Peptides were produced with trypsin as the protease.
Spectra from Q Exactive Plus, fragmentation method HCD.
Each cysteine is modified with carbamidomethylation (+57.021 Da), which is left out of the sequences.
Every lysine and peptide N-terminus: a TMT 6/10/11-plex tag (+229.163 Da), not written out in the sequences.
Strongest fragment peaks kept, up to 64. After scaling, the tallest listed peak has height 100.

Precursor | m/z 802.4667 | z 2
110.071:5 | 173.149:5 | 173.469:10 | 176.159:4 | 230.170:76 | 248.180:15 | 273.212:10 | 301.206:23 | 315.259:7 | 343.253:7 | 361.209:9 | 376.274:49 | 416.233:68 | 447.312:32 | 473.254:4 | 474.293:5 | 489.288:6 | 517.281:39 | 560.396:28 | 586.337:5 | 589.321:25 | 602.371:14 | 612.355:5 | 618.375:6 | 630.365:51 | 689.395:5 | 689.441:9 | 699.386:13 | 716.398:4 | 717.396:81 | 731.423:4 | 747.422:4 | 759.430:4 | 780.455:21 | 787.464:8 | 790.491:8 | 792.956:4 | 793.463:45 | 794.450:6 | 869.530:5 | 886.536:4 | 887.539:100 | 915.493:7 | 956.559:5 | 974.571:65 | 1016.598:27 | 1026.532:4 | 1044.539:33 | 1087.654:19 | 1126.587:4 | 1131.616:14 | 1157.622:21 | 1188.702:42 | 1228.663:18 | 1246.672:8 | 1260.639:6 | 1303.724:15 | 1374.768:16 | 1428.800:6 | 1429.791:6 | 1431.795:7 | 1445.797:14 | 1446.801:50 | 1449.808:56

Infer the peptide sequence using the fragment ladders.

The precursor appears at m/z 802.4667 with charge 2+; its neutral mass is 1602.919 Da.

From the C-terminus, the y series, with water plus one proton (19.018) as its origin:
y1 376.274: +357.256 = K(+229.16)
y2 447.312: +71.038 = A
y3 560.396: +113.084 = L/I
y4 689.441: +129.045 = E
y5 790.491: +101.050 = T
y6 887.539: +97.048 = P
y7 974.571: +87.032 = S
y8 1087.654: +113.083 = L/I
y9 1188.702: +101.048 = T
y10 1303.724: +115.022 = D
The gap from the last y ion to the whole peptide (MH+) is 300.20, which corresponds to A with the terminal +229.16

Stepping through the b ions from the N-terminus, beginning from a proton (1.007):
b1 301.206: +300.199 = A with the terminal +229.16
b2 416.233: +115.027 = D
b3 517.281: +101.048 = T
b4 630.365: +113.084 = L/I
b5 717.396: +87.031 = S
b7 915.493: +198.097 = maybe P + T; order not shown
b8 1044.539: +129.046 = E
b9 1157.622: +113.083 = L/I
b10 1228.663: +71.041 = A
MH+ - H2O - last b ion: 357.25 = K(+229.16)

Answer: the peptide is ADTLSPTELAK, with calculated mass 1602.923 Da. The steps do not tell L from I, so the letters chosen there are not shown by the ladders.

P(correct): 0.99
Fragment matches: y1 (376.274); y2 (447.312); y3 (560.396); y4 (689.441); y5 (790.491); y6 (887.539); y7 (974.571); y8 (1087.654); y9 (1188.702); y10 (1303.724); b1 (301.206); b2 (416.233); b3 (517.281); b4 (630.365); b5 (717.396); b7 (915.493); b8 (1044.539); b9 (1157.622); b10 (1228.663); y6-H2O (869.530); y7-H2O (956.559); y9-NH3^2 (586.337); b4-H2O (612.355); b5-H2O (699.386); b8-H2O (1026.532); a1 (273.212); a3 (489.288); a4 (602.371); p-H2O^2 (793.463); intact tag (230.170)